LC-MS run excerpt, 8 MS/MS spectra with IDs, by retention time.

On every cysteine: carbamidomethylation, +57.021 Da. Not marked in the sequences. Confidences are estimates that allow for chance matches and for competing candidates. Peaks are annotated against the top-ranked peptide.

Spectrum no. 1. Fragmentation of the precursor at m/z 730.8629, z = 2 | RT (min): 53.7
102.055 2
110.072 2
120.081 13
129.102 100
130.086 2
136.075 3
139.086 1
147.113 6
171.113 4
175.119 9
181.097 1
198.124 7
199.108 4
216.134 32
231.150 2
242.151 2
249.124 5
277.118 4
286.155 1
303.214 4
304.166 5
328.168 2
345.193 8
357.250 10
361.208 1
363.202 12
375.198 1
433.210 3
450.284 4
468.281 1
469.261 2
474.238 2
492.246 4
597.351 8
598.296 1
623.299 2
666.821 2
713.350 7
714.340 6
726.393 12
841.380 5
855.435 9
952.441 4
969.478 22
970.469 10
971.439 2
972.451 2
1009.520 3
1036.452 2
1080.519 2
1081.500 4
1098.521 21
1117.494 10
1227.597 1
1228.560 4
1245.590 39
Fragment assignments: 102.055 imm. E, 120.081 imm. F, 129.102 y1-H2O, 130.086 y1-NH3, 147.113 y1, 198.124 b2-H2O, 199.108 b2-NH3, 216.134 b2, 249.124 internal FE-CO, 277.118 internal FE, 303.214 y2, 345.193 b3-H2O, 363.202 b3, 450.284 y3, 474.238 b4-H2O, 492.246 b4, 597.351 y4, 623.299 y9²⁺, 726.393 y5, 855.435 y6, 969.478 y7, 1080.519 y8-H2O, 1081.500 y8-NH3, 1098.521 y8, 1228.560 y9-NH3, 1245.590 y9
Match: SKFENEEFFRK
Confidence: secure
Alternative assignments: n/a
Elemental formula: C67H97N17O20

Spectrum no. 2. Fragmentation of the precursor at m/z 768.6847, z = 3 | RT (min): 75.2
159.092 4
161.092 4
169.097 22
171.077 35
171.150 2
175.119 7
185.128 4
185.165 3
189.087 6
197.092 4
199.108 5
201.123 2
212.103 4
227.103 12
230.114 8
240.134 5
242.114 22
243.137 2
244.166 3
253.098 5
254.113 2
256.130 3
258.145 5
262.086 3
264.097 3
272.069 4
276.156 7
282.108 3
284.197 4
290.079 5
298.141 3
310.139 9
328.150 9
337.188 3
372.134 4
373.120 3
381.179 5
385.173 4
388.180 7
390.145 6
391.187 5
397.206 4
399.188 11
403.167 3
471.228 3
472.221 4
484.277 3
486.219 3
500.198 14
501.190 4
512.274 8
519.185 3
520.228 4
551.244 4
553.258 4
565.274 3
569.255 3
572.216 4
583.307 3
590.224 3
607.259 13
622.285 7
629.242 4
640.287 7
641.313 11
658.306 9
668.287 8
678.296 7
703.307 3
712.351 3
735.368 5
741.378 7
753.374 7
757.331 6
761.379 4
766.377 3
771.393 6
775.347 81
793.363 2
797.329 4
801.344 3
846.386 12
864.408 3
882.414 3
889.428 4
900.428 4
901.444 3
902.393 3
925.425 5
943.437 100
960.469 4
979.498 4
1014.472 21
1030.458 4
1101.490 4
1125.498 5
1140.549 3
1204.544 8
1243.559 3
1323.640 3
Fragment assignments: 161.092 a2, 169.097 internal AP, 171.077 b2-H2O, 185.128 internal AI, 189.087 b2, 199.108 internal PE-CO, 212.103 internal TQ-H2O, 227.103 internal PE, 230.114 internal TQ, 240.134 internal APA, 242.114 b3-H2O, 256.130 internal PAS, 258.145 y2-H2O, 262.086 internal CT, 272.069 internal EC-H2O, 276.156 y2, 290.079 internal EC, 298.141 internal APE, 310.139 internal PET-H2O, 328.150 internal PET, 337.188 internal APAP, 372.134 internal CTQ-H2O, 385.173 internal PASE, 388.180 y7²⁺, 390.145 internal CTQ, 391.187 y3, 399.188 internal TAPE, 403.167 internal IEC, 472.221 y9²⁺, 486.219 b5, 500.198 internal PASED, 512.274 internal PETAI, 519.185 internal ECTQ, 520.228 y4, 553.258 internal PAPASE, 569.255 b6-H2O, 590.224 y5-NH3, 607.259 y5, 622.285 y12²⁺, 629.242 internal PASEDE, 640.287 b7-H2O, 641.313 internal PETAIE, 658.306 b7, 678.296 y6, 753.374 b8-H2O, 757.331 y7-H2O, 771.393 b8, 775.347 y7, 846.386 y8, 882.414 b9-H2O, 900.428 b9, 925.425 y9-H2O, 943.437 y9, 1014.472 y10, 1125.498 y11-NH3
Match: STAPETAIECTQAPAPASEDEK via the M+1 peak
Confidence: probable
Alternative assignments: n/a
Elemental formula: C94H151N25O40S

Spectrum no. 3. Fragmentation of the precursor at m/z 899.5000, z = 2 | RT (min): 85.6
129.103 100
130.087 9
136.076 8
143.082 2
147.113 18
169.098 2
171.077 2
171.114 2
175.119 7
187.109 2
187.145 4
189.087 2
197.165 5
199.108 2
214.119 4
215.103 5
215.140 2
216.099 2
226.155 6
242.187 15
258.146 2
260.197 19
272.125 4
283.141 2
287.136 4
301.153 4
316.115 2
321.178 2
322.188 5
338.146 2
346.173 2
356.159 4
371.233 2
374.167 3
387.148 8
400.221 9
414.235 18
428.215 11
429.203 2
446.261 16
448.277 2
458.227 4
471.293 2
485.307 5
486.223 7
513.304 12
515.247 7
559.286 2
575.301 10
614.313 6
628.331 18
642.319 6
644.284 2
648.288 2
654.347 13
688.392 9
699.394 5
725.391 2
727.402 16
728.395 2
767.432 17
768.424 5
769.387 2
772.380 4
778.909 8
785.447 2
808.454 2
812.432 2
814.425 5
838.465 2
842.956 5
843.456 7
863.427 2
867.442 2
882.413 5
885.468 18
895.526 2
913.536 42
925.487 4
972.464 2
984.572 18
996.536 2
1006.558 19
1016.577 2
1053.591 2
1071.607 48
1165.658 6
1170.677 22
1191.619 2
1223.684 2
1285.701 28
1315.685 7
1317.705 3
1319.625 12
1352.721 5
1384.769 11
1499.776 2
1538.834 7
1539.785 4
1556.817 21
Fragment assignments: 129.103 y1-H2O, 130.087 y1-NH3, 147.113 y1, 169.098 internal AP, 187.109 internal VS, 215.103 internal DV, 226.155 internal PK, 242.187 b2, 258.146 internal VSA, 260.197 y2, 272.125 internal GDV, 301.153 internal KGD, 316.115 internal EGE, 371.233 y3-H2O, 387.148 internal GDVD, 400.221 internal KGDV, 414.235 b4, 446.261 y4, 485.307 a5, 513.304 b5, 575.301 y5, 628.331 b6, 654.347 internal PKLEGE, 688.392 y6, 727.402 b7, 778.909 y15²⁺, 814.425 b8, 842.956 y16²⁺, 843.456 y16²⁺ isotope, 885.468 b9, 895.526 y8-H2O, 913.536 y8, 984.572 y9, 1053.591 y10-H2O, 1071.607 y10, 1170.677 y11, 1285.701 y12, 1384.769 y13, 1539.785 y15-NH3, 1556.817 y15
Match: IKGDVDVSAPKLEGELK
Confidence: secure
Alternative assignments: n/a
Elemental formula: C79H136N20O27

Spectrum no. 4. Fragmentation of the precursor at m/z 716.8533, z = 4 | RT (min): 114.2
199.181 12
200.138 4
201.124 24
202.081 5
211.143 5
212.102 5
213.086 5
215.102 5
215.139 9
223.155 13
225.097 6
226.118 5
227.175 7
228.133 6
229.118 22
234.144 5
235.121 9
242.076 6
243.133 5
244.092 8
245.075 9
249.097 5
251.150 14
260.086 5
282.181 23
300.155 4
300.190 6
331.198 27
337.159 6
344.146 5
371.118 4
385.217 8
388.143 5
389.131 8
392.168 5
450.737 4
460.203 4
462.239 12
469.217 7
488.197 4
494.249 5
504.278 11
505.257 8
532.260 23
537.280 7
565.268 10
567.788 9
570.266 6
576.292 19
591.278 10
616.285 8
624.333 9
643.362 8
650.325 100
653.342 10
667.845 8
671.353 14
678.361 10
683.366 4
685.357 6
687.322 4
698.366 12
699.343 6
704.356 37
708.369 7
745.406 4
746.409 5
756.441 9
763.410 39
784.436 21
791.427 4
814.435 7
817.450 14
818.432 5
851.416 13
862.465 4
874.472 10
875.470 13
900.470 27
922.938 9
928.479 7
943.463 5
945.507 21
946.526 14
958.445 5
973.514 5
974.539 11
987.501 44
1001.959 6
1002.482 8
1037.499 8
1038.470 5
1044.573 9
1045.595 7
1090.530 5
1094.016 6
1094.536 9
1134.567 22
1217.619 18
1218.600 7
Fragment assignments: 201.124 a2, 229.118 b2, 300.155 b3, 392.168 y3, 505.257 y4, 537.280 a5, 565.268 b5, 576.292 y5, 678.361 b6, 687.322 y6-NH3, 704.356 y6, 745.406 b14²⁺, 791.427 b7, 851.416 y7, 862.465 b8, 922.938 y15²⁺, 958.445 y16²⁺, 1001.959 y17²⁺, 1037.499 y18²⁺, 1094.016 y19²⁺
Match: VEAQHILASAPTDRNLCHFQALGCR
Confidence: probable
Alternative assignments: n/a
Elemental formula: C121H194N40O37S2
Likely interfering peptide: GSDEVQILEMPSK (2+, m/z 716.85): 234.144 y2, 260.086 b3, 331.198 y3, 389.131 b4, 462.239 y4, 488.197 b5, 591.278 y5, 817.450 y7, 945.507 y8, 1044.573 y9

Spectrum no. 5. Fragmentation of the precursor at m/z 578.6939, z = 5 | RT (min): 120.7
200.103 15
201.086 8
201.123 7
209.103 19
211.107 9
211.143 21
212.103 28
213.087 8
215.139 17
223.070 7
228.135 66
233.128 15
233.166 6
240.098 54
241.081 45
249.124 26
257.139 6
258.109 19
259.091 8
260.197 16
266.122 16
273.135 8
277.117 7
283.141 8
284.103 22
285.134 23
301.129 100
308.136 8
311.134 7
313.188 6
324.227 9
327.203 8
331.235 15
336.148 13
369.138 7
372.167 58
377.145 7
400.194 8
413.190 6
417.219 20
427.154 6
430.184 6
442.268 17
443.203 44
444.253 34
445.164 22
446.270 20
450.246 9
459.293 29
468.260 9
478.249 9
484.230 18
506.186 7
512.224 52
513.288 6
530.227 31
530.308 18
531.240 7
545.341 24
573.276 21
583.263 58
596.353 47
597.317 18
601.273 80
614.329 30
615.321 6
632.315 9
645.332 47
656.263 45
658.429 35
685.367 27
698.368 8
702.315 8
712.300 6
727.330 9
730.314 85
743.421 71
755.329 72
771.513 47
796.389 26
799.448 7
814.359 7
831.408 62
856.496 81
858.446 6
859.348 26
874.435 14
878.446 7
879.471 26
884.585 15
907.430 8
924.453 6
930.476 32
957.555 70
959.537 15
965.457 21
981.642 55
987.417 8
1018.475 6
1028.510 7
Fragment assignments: 260.197 y2, 273.135 a2, 301.129 b2, 313.188 internal QAL, 331.235 y3, 372.167 b3, 400.194 internal ERN, 413.190 internal FHQ, 430.184 b8²⁺, 442.268 y4-NH3, 443.203 b4, 450.246 internal HQAL, 459.293 y4, 484.230 internal FHQA, 512.224 b5-H2O, 573.276 a6, 583.263 b6-H2O, 596.353 y5, 601.273 b6, 712.300 b7-H2O, 730.314 b7, 743.421 y6, 856.496 y7, 859.348 b8, 957.555 y8, 987.417 b9
Match: YHAASAEEQATIERNPYTIFHQALK via the M+1 peak
Confidence: probable
Alternative assignments: n/a
Elemental formula: C129H194N36O40

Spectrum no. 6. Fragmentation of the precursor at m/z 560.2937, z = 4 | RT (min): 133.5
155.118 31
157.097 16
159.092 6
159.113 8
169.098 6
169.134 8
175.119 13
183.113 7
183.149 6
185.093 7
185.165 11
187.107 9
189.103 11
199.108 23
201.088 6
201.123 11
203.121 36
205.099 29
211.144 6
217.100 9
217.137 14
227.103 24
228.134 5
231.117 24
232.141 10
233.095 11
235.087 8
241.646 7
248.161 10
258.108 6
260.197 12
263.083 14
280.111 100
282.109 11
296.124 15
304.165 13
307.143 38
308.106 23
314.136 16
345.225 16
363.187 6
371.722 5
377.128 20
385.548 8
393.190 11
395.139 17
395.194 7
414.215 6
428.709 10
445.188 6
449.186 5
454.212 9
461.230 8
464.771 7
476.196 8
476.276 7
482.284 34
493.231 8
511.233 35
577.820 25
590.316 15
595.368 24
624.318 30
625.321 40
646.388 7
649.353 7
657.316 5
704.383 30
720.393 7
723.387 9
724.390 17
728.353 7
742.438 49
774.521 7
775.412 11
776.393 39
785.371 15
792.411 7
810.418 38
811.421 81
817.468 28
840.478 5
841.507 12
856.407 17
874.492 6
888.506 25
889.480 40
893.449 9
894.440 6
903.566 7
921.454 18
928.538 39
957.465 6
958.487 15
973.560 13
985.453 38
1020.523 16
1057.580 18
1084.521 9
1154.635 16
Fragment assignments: 175.119 y1, 232.141 y2, 241.646 y4²⁺, 258.108 internal GAE, 296.124 internal PES-H2O, 314.136 internal PES, 345.225 y3, 371.722 y6²⁺, 385.548 y10³⁺, 393.190 b8²⁺, 428.709 b9²⁺, 464.771 y8²⁺, 482.284 y4, 493.231 b10²⁺, 577.820 y10²⁺, 595.368 y5, 657.316 b6, 728.353 b7, 742.438 y6, 785.371 b8, 792.411 b9-CH4SO, 841.507 y7, 856.407 b9, 921.454 b10-CH4SO, 928.538 y8, 985.453 b10, 1020.523 b11-CH4SO, 1057.580 y9, 1084.521 b11, 1154.635 y10
Match: M[+15.9949]GQRPAAGAEVPESVFLHLGR
Confidence: secure
Alternative assignments: n/a
Elemental formula: C97H156N30O29S

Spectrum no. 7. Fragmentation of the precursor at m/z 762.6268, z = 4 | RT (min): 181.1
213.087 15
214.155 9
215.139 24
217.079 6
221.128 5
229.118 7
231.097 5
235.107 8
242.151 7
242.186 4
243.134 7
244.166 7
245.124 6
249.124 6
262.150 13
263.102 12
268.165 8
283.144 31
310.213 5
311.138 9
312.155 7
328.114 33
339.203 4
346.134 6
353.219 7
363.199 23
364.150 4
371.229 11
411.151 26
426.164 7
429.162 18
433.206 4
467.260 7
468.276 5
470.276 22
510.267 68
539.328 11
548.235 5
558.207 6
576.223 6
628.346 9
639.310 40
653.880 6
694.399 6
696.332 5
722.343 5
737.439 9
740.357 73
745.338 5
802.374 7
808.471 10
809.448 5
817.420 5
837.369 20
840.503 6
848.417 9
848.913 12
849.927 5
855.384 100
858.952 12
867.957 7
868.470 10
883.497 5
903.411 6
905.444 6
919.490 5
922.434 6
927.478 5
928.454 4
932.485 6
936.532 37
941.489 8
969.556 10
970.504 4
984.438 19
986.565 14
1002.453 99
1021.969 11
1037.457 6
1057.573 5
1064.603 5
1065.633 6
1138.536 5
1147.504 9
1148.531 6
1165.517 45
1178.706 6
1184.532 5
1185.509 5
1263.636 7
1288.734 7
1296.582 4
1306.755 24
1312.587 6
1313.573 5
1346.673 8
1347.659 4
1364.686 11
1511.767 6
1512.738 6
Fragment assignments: 213.087 internal PD, 215.139 a2, 221.128 internal TF-CO, 231.097 internal TE, 235.107 internal FD-CO, 242.151 internal AVA, 242.186 internal IK, 243.134 b2, 245.124 y2-NH3, 249.124 internal TF, 262.150 y2, 263.102 internal FD, 268.165 internal PAV, 283.144 internal FY-CO, 311.138 internal FY, 328.114 internal PDD, 339.203 internal PAVA, 353.219 b3-H2O, 363.199 y3, 364.150 internal DTF, 371.229 b3, 426.164 internal YFD, 429.162 internal PDDT, 467.260 internal PAVAQ, 470.276 internal KPPF, 510.267 y4, 639.310 y5, 653.880 b12²⁺, 694.399 b6-H2O, 722.343 y6-H2O, 740.357 y6, 837.369 y7-H2O, 840.503 b7, 855.384 y7, 858.952 b16-H2O²⁺, 867.957 b16²⁺, 932.485 b17-H2O²⁺, 941.489 b17²⁺, 984.438 y8-H2O, 1002.453 y8, 1147.504 y9-H2O, 1165.517 y9, 1288.734 b12-H2O, 1306.755 b12, 1312.587 y10
Match: EIKPPFKPAVAQPDDTFYFDTEFTSR via the M+1 peak
Confidence: probable
Alternative assignments: n/a
Elemental formula: C142H204N32O43

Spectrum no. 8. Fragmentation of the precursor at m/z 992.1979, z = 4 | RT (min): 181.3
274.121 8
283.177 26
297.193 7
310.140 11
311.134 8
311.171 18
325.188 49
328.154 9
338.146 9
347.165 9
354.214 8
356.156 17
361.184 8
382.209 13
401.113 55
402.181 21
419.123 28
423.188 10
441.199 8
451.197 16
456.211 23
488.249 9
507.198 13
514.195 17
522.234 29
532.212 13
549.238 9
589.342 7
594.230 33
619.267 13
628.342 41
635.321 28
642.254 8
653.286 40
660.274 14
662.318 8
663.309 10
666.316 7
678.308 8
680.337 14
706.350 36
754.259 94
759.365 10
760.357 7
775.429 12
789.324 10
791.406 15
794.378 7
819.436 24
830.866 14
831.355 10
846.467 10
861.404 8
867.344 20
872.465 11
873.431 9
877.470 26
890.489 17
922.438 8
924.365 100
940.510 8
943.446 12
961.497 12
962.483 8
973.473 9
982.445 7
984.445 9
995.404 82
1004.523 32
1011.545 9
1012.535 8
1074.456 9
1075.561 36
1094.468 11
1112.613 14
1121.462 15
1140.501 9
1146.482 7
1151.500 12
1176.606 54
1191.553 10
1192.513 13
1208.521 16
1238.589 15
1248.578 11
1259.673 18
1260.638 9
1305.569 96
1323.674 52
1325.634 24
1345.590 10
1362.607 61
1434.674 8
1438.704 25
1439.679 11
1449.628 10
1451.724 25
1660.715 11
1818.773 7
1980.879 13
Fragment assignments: 311.171 internal PGGV, 325.188 internal PLN, 347.165 y3, 356.156 internal PNGS, 382.209 internal PGGVA, 402.181 internal AGIC, 456.211 internal PTEQ, 488.249 internal YPLN, 507.198 y4, 589.342 b6, 594.230 y5, 653.286 y13²⁺, 754.259 y6, 775.429 b7, 830.866 y17²⁺, 846.467 b8, 867.344 y7, 924.365 y8, 961.497 b9, 982.445 b18-NH3²⁺, 984.445 y20-NH3²⁺, 995.404 y9, 1094.468 y10, 1151.500 y11, 1191.553 b11, 1208.521 y12, 1248.578 b12, 1305.569 y13, 1345.590 b13-NH3, 1362.607 b13, 1449.628 y15, 1660.715 y17, 1980.879 b18
Match: GLAPLHWADDDGNPTEQYPLNPNGSPGGVAGICSCDGR via the M+1 peak
Confidence: probable
Alternative assignments: n/a
Elemental formula: C167H250N50O59S2

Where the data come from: Species: Homo sapiens. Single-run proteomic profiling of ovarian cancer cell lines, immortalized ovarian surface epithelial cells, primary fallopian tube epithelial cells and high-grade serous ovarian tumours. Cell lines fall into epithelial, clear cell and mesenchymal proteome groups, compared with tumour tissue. Sample conditions: material: cell line; strain: OVCAR5. Digestion was done with trypsin. MS/MS fragmentation: HCD.